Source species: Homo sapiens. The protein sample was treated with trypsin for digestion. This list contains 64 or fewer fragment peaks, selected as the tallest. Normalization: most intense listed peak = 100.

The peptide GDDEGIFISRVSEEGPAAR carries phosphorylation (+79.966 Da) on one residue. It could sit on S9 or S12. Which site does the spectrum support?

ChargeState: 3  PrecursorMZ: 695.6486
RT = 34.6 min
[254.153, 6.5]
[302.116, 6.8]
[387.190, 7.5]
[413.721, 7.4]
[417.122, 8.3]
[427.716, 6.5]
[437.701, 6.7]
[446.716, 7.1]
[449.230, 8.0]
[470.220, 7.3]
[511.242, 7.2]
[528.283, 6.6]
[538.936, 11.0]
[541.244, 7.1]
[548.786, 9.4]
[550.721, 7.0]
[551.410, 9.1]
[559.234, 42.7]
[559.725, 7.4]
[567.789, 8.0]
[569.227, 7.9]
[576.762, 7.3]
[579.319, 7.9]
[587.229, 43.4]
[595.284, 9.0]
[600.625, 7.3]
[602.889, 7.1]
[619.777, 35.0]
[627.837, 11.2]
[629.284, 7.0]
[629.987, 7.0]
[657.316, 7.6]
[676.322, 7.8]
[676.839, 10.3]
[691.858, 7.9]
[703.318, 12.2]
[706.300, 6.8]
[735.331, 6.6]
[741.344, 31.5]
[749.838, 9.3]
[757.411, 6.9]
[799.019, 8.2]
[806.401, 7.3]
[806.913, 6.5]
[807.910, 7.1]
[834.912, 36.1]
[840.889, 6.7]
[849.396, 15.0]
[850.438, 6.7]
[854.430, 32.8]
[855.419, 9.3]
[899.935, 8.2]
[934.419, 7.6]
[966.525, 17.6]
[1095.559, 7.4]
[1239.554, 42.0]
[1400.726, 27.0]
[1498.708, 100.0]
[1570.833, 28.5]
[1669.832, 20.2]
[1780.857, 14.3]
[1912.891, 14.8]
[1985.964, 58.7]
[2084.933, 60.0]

The ions b11++ at 595.284 and b9 at 934.419 fit S12 and not S9. So it is S12: GDDEGIFISRVS[Phospho]EEGPAAR.

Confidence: 95%
Peaks accounted for: 417.122 -> b4, 449.230 -> y9-H3PO4++, 559.234 -> a6, 569.227 -> b6-H2O, 587.229 -> b6, 595.284 -> b11++, 619.777 -> y11++, 676.322 -> y12++, 741.344 -> y13-NH3++, 757.411 -> y14-H3PO4++, 806.401 -> y14++, 834.912 -> y15++, 850.438 -> y16-H3PO4++, 934.419 -> b9, 1400.726 -> y13-H3PO4, 1498.708 -> y13, 1570.833 -> y15-H3PO4, 1780.857 -> y16-NH3, 1912.891 -> y17, 2084.933 -> parent